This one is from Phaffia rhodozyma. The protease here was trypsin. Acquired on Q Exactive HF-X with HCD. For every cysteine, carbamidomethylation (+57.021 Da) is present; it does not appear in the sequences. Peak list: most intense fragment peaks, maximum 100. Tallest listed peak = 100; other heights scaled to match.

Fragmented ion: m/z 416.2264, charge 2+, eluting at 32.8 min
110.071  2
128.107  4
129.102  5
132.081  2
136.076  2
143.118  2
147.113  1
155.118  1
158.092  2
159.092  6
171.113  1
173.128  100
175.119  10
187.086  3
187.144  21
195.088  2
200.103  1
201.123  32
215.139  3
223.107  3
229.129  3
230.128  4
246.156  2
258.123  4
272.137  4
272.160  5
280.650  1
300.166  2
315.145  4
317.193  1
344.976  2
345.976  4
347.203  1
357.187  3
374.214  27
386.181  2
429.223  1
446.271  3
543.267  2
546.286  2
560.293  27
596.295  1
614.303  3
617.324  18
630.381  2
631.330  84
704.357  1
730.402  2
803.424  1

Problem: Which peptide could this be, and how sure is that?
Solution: TVAWGAAR
Match probability: 99%

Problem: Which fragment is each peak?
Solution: 175.119 is y1 | 246.156 is y2 | 317.193 is y3 | 374.214 is y4 | 560.293 is y5 | 280.650 is y5++ | 631.330 is y6 | 730.402 is y7 | 201.123 is b2 | 272.160 is b3 | 158.092 is y1-NH3 | 229.129 is y2-NH3 | 300.166 is y3-NH3 | 357.187 is y4-NH3 | 543.267 is y5-NH3 | 272.137 is y5-NH3++ | 614.303 is y6-NH3 | 173.128 is a2 | 143.118 is internal-VA-CO | 171.113 is internal-VA | 200.103 is internal-GAA | 230.128 is internal-AW-CO | 258.123 is internal-AW | 315.145 is internal-AWG | 386.181 is internal-AWGA | 159.092 is W immonium